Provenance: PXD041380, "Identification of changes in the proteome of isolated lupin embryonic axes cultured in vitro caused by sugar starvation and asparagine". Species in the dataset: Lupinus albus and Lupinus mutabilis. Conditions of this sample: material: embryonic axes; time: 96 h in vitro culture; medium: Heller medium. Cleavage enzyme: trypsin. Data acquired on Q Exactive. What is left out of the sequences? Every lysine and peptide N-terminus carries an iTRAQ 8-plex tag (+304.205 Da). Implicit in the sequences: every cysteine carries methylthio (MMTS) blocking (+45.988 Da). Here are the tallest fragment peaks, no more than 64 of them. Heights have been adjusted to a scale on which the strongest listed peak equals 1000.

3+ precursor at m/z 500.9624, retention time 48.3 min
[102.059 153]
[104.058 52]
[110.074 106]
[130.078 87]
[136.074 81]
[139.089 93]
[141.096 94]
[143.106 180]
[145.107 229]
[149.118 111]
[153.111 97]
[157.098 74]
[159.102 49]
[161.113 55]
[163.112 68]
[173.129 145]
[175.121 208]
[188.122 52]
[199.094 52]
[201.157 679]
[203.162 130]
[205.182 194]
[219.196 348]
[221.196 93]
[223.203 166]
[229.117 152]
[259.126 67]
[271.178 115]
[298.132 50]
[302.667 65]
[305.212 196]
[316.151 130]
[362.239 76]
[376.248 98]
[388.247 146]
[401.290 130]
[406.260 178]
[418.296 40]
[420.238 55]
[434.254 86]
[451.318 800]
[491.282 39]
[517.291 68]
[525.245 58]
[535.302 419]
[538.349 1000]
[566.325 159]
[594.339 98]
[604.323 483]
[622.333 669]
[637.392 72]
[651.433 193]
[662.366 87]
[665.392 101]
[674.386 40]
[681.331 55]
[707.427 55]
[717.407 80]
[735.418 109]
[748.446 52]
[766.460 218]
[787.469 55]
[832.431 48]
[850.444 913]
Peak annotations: 229.12 ID internal | 305.21 intact tag | 316.15 SID internal | 406.26 b1 | 451.32 y1 | 517.29 b2-H2O | 535.30 b2 | 538.35 y2 | 594.34 a3 | 604.32 b3-H2O | 622.33 b3 | 651.43 y3 | 707.43 a4 | 717.41 b4-H2O | 735.42 b4 | 748.45 y4-H2O | 766.46 y4 | 832.43 b5-H2O | 850.44 b5
Possible identities:
#1 TESIDLSK - high
PTMs: only the fixed ones
Bond coverage: 7 of 7
Neutral mass: 1499.865 Da
Order not fixed by the main ion series: none